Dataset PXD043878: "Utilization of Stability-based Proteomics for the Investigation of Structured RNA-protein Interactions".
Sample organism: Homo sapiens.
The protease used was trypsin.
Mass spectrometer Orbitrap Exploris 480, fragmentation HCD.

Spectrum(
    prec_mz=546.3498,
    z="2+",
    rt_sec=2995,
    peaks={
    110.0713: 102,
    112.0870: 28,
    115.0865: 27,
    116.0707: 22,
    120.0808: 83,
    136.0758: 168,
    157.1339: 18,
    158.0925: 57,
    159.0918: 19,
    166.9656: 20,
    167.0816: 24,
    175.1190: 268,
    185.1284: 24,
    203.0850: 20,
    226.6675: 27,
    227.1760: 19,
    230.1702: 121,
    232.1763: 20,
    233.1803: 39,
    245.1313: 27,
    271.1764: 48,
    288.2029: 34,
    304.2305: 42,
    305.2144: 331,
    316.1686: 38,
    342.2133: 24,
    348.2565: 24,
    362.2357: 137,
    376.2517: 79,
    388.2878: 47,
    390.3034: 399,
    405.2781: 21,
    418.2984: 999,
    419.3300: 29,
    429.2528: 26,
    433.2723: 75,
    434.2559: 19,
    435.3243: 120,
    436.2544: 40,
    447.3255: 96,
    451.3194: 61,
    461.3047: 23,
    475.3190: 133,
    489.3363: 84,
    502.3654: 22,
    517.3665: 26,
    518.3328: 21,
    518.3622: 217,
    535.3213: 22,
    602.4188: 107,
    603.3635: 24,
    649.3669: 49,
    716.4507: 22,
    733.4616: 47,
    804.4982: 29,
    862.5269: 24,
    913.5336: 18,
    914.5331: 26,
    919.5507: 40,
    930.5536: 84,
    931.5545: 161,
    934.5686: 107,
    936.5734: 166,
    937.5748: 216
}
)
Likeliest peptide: (tmtpro)-AILMALR
Probability: 99%
Theoretical neutral mass: 1090.6857 Da
Precursor error: -0.6 ppm
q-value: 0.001
Taxon: Homo sapiens
Measured neutral mass: 1090.685 Da
Residues whose order the peaks leave open: none
Peak identities:
ion	m/z
y1	175.1190
y2	288.2029
y5	603.3635
y6	716.4507
b1	376.2517
b2	489.3363
b3	602.4188
b4	733.4616
b5	804.4982
y1-NH3	158.0925
y2-NH3	271.1764
y3-NH3	342.2133
a1	348.2565
immonium R-NH3	112.0870
tag ion	305.2144